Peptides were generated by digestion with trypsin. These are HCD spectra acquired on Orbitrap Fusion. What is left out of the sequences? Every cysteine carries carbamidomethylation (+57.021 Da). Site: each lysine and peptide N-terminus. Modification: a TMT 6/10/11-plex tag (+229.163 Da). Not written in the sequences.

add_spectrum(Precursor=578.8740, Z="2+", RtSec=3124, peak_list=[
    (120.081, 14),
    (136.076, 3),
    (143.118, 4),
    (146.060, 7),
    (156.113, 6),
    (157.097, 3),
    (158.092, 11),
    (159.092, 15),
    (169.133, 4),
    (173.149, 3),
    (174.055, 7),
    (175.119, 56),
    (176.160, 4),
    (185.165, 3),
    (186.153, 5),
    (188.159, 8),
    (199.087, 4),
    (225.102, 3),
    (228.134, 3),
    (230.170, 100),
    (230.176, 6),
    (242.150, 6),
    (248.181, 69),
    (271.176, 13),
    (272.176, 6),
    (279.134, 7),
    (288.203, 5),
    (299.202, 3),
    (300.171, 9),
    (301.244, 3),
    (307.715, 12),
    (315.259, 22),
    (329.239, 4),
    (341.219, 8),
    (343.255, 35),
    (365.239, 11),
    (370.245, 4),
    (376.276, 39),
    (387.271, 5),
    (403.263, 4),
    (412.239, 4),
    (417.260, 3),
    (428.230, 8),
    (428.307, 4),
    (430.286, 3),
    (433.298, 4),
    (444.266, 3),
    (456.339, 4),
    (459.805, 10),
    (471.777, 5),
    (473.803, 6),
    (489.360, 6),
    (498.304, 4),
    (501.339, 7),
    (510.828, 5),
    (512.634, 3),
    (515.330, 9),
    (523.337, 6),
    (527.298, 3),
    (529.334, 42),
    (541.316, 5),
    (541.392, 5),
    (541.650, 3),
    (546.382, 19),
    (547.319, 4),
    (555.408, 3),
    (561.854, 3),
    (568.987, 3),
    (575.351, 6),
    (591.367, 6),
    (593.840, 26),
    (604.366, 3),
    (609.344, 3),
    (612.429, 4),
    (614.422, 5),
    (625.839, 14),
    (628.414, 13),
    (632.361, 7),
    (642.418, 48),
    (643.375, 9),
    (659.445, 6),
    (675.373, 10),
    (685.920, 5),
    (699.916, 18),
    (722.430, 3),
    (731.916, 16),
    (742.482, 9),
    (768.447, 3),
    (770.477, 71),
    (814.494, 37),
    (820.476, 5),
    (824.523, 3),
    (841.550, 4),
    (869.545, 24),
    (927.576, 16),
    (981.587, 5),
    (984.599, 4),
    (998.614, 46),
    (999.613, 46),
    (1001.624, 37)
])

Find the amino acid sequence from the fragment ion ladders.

Precursor record: m/z 578.8740 | charge 2+ | neutral mass 1155.733 Da.

Beginning at water plus a proton (19.018), read the y ions from the C-terminus:
y1 175.119: +156.101 = R
y2 288.203: +113.084 = L/I
y3 387.271: +99.068 = V
y4 515.330: +128.059 = Q
y5 628.414: +113.084 = L/I
y6 814.494: +186.080 = W
Mass difference, last y ion to MH+: 342.25 = L/I with the terminal +229.16

b series, N-terminal end first, starting from the mass of a proton (1.007):
b1 343.255: +342.248 = L/I with the terminal +229.16
b2 529.334: +186.079 = W
b3 642.418: +113.084 = L/I
b4 770.477: +128.059 = Q
b5 869.545: +99.068 = V
From the final b ion to the full peptide (MH+, water subtracted): 269.19 = a mass that would fit L/I + R

Assigned peptide LWLQVLR, theoretical mass 1155.733 Da. The mass differences alone cannot distinguish L from I.

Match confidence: 99%
Peak assignments:
mz,ion
158.092,y1-NH3
159.092,imm(W)
175.119,y1
230.170,cleaved tag
271.176,y2-NH3
288.203,y2
315.259,a1
341.219,int. LQV
343.255,b1
370.245,y3-NH3
387.271,y3
428.230,int. WLQ
498.304,y4-NH3
501.339,a2
515.330,y4
527.298,int. WLQV
529.334,b2
614.422,a3
628.414,y5
642.418,b3
742.482,a4
770.477,b4
814.494,y6
841.550,a5
869.545,b5